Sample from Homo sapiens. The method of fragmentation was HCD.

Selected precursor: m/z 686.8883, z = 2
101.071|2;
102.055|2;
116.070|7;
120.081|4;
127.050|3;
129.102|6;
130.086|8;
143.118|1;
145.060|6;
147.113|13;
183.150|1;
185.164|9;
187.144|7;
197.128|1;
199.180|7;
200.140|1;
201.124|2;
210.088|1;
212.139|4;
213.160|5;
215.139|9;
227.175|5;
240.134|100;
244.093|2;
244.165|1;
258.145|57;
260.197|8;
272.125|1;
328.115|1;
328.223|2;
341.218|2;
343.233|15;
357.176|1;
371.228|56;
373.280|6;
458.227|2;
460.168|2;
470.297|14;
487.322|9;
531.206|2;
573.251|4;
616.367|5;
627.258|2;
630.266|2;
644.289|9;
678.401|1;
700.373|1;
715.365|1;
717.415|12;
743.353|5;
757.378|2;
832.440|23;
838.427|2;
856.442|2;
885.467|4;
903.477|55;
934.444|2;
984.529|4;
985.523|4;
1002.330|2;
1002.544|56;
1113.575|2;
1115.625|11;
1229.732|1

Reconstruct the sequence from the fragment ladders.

Neutral mass 1371.762 Da (precursor m/z 686.8883, 2+).

y series from the C-terminal end, starting value H2O + H+ (19.018):
y1 147.113: +128.095 = K
y2 260.197: +113.084 = L/I
y3 373.280: +113.083 = L/I
y4 487.322: +114.042 = N
y5 616.367: +129.045 = E
y6 717.415: +101.048 = T
y7 832.440: +115.025 = D
y8 903.477: +71.037 = A
y9 1002.544: +99.067 = V
y10 1115.625: +113.081 = L/I
Interval from the last y ion to the full peptide (MH+): 257.14 = a gap consistent with E + K, or R + T

b series from the N-terminal end, starting value H+ (1.007):
b 145.060: +144.053 = a gap consistent with G + S
b 258.145: +113.085 = L/I
b 371.228: +113.083 = L/I
b 470.297: +99.069 = V
b 1113.575: +643.278 = a gap of unknown composition
Spacing between the final b ion and MH+ minus water: 241.18 = a gap consistent with K + L/I

These steps get as far as [144.053 Da]LLVADTENLLK, leaving the gaps open. Each L may be isoleucine.

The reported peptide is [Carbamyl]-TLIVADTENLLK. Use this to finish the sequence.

[Carbamyl]-T accounts for the 144.053 gap (calc. 144.053).
Peptide mass: 1371.761 Da (calculated).

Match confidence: 0.99
Labelled peaks: 102.055 -> immonium E | 129.102 -> y1-H2O | 130.086 -> y1-NH3 | 145.060 -> b1 | 147.113 -> y1 | 185.164 -> int. IV-CO | 199.180 -> int. LI-CO | 213.160 -> int. IV | 227.175 -> int. LI | 240.134 -> b2-H2O | 244.093 -> int. EN | 258.145 -> b2 | 260.197 -> y2 | 341.218 -> int. NLL | 343.233 -> a3 | 357.176 -> int. ENL | 371.228 -> b3 | 373.280 -> y3 | 458.227 -> int. TENL | 460.168 -> int. DTEN | 470.297 -> b4 | 487.322 -> y4 | 616.367 -> y5 | 717.415 -> y6 | 832.440 -> y7 | 885.467 -> y8-H2O | 903.477 -> y8 | 984.529 -> y9-H2O | 985.523 -> y9-NH3 | 1002.544 -> y9 | 1113.575 -> b10 | 1115.625 -> y10